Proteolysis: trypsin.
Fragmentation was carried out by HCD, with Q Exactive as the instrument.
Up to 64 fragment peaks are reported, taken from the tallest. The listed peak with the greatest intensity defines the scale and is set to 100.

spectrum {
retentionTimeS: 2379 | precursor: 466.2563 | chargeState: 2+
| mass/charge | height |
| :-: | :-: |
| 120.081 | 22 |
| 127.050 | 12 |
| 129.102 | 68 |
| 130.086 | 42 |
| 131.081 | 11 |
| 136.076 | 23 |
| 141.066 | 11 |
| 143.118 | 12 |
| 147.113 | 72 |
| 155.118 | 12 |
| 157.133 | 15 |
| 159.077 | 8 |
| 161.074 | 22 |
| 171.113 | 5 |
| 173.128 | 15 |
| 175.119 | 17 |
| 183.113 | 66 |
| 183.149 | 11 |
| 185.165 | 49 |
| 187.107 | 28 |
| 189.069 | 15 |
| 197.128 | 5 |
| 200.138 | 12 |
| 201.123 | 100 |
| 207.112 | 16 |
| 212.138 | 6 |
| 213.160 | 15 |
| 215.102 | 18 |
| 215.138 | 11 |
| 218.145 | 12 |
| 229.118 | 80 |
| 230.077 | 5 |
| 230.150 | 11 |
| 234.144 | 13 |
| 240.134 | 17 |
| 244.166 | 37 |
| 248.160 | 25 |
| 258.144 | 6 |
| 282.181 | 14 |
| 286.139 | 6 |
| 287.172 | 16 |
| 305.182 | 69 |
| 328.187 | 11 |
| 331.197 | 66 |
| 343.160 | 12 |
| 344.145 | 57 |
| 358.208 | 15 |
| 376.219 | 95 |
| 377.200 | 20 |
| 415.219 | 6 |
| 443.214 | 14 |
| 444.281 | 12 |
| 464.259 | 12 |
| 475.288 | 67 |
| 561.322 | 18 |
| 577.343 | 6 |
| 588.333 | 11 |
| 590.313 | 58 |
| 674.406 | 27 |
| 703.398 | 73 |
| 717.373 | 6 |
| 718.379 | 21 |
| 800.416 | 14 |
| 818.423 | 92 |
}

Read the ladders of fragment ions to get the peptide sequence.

Precursor record: m/z 466.2563 | charge 2+ | neutral mass 930.498 Da.

Reading from the C-terminal end, the y series starts at water plus a proton (19.018):
y1 147.113: +128.095 = K
y2 248.160: +101.047 = T
y3 305.182: +57.022 = G
y4 376.219: +71.037 = A
y5 475.288: +99.069 = V
y6 590.313: +115.025 = D
y7 703.398: +113.085 = L/I
y8 818.423: +115.025 = D
The last y ion falls 113.08 short of MH+, which corresponds to L/I

Peptide match IDLDVAGTK; calc. mass 930.502 Da. The ladders do not distinguish L from I.

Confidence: 99%
Peak annotations: y1 = 147.113 | y2 = 248.160 | y3 = 305.182 | y4 = 376.219 | y5 = 475.288 | y6 = 590.313 | y7 = 703.398 | y8 = 818.423 | b2 = 229.118 | y1-H2O = 129.102 | y1-NH3 = 130.086 | y2-H2O = 230.150 | y3-H2O = 287.172 | y4-H2O = 358.208 | y8-H2O = 800.416 | a2 = 201.123 | int. GT-CO = 131.081 | int. GT-H2O = 141.066 | int. VA-CO = 143.118 | int. GT = 159.077 | int. VA = 171.113 | int. DV-CO = 187.107 | int. DV = 215.102 | int. DVA = 286.139 | int. LDV = 328.187 | int. DVAG = 343.160 | int. DLD = 344.145 | int. DLDV = 443.214